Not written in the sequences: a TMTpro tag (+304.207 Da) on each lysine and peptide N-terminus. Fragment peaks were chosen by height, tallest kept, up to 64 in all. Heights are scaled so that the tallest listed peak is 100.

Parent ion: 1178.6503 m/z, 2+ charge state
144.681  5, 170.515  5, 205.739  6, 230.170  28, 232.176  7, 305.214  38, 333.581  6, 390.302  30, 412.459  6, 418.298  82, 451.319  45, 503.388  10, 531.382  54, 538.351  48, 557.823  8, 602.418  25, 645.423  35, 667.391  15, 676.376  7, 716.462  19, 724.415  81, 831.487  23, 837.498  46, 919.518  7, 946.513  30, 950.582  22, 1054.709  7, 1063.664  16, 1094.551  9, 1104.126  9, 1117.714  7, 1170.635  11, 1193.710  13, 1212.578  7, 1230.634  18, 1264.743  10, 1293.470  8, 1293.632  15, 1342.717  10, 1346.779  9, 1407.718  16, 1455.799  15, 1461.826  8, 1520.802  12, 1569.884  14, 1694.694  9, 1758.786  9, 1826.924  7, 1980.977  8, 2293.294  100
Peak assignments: {"intact tag": 305.21, "a1": 390.30, "b1": 418.30, "y1": 451.32, "a2": 503.39, "b2": 531.38, "y2": 538.35, "b3": 602.42, "y3": 667.39, "b4": 716.46, "y4": 724.42, "b5": 831.49, "y5": 837.50, "b6": 946.51, "y6": 950.58, "y7": 1063.66, "b9": 1293.63, "b10-CH4SO": 1342.72, "y10-CH4SO": 1346.78, "b11-CH4SO": 1455.80}
Peptide call: LIANDDM[Oxidation]AELLLGESK
Certainty: almost certain, 99%
Chemical formula: C90[13C]14H176N20[15N]4O34S; Precursor error: +0.3 ppm; Share of listed intensity explained: 61%; Backbone bonds with an ion: 13 of 15; Neutral mass: 2355.286 Da; Residues the ladder does not order: M7-E9

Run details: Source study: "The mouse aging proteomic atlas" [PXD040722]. The sample derives from Mus musculus. Experimental condition: strain: C57BL/6J; genotype: wild type; mixed in run: ages 6, 15, 24 and 30 months. The proteins underwent trypsin digestion. Acquisition was done on Orbitrap Fusion Lumos.